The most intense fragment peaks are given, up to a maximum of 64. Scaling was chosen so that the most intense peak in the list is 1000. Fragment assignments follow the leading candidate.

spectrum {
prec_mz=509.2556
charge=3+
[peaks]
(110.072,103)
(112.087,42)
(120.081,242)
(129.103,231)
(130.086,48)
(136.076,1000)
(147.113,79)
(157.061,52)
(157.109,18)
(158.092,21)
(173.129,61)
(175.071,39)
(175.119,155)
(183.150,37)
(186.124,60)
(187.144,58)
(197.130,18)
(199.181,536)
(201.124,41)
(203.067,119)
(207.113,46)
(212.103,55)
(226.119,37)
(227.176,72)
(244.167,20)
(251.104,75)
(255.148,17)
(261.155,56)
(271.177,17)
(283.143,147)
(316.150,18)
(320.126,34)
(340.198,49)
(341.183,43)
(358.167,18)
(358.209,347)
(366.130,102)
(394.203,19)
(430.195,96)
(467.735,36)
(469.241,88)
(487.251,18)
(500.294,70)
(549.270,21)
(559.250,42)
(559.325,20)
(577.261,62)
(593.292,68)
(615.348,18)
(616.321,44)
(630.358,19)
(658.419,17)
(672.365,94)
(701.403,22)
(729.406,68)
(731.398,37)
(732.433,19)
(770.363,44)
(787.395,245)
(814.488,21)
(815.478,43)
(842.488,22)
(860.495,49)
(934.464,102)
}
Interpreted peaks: 147.113 is y1 +K, 261.155 is y2 +N, 358.209 is y3 +P, 487.251 is y4 +E, 615.348 is y5 +K, 672.365 is y6 +G, 787.395 is y7 +N(+0.98), 394.203 is y7²⁺, 934.464 is y8 +F, 467.735 is y8²⁺, 549.270 is y9²⁺ +Y, 227.176 is b2 +LI, 129.103 is y1-H2O, 130.086 is y1-NH3, 340.198 is y3-H2O, 341.183 is y3-NH3, 469.241 is y4-H2O, 770.363 is y7-NH3, 199.181 is a2, 173.129 is int. IS-CO, 175.071 is int. SD-CO, 186.124 is int. GK, 201.124 is int. IS, 203.067 is int. SD, 212.103 is int. PN, 316.150 is int. ISD, 320.126 is int. FN(+0.98)G, 366.130 is int. SDY, 430.195 is int. N(+0.98)GKE, 120.081 is immonium F, 136.076 is immonium Y
Best hit: LISDYFN(+0.98)GKEPNK
Estimated confidence: confident, 99%
Other possibilities: none in contention
Modifications: deamidation on N7 | Elemental formula: C69H104N16O23 | Calculated monoisotopic mass: 1524.7460 Da | Explained intensity: 73% | Bonds covered: 10 of 12 | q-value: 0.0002 | Protein: Heat shock 70 kDa protein (hsps-1, Q01233) | Protein positions: 347-359 | Taxon: Neurospora crassa | Order taken from the database: S3-D4

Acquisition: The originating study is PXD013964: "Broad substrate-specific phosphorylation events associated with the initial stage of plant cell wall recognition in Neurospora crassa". Sampled organism(s): Neurospora crassa. The digest was prepared with trypsin. Instrument of acquisition: Q Exactive.